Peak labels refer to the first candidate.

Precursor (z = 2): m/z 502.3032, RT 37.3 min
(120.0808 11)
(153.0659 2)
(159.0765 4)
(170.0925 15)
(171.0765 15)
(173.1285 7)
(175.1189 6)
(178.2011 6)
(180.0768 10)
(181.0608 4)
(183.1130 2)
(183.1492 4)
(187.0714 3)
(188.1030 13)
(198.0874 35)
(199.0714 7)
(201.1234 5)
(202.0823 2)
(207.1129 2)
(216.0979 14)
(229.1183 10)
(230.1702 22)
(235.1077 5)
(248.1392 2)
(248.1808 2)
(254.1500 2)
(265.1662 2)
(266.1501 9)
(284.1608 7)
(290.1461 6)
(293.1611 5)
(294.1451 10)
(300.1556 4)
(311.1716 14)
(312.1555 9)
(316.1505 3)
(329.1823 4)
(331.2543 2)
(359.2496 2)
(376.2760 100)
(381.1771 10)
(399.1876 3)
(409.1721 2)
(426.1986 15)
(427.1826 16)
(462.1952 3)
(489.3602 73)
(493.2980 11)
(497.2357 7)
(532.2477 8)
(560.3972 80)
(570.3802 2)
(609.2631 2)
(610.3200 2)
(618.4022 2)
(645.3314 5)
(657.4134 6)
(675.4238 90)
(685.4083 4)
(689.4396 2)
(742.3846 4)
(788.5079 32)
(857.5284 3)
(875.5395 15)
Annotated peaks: y1 (376.28), y4 (675.42), y3 (560.40), y2 (489.36), b2-H2O (198.09), y5 (788.51), cleaved tag (230.17), b4-NH3 (427.18), y6 (875.54), b4-H2O (426.20), b2 (216.10), b3-H2O (311.17), a2 (188.10), parent-H2O²⁺ (493.30), internal ID (229.12), b3-NH3 (312.16), internal SI-CO (173.13), b5-H2O (497.24), b2-NH3 (199.07), y4-H2O (657.41), internal SI (201.12), b3 (329.18), internal IDA (300.16), internal DA-CO (159.08), internal SID (316.15), internal DA (187.07), y6-H2O (857.53), y1-NH3 (359.25), b6-H2O (610.32), internal SI-H2O (183.11)
Best hit: QSIDALK(tmt) (secure)
Formula: C41[13C]4H79N10[15N]O14
Precursor error: +0.6 ppm
Intensity explained: 78%
Cleavages seen: 6 of 6
Protein match: Eukaryotic translation initiation factor 5B (Eif5b, Q05D44)
Taxon: Mus musculus
Neutral mass: 1002.592 Da
Order taken from the database: none

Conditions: The sample material stems from Mus musculus. Experimental condition: run type: fraction series; material: liver; genotype: Hlcs floxed; time: 24 h fasted; tmt mix: eGFP-injected control and iCre-injected Hlcs liver knockout; fraction: 23. Proteolysis was carried out with trypsin. Recorded with HCD fragmentation (instrument: Orbitrap Fusion Lumos).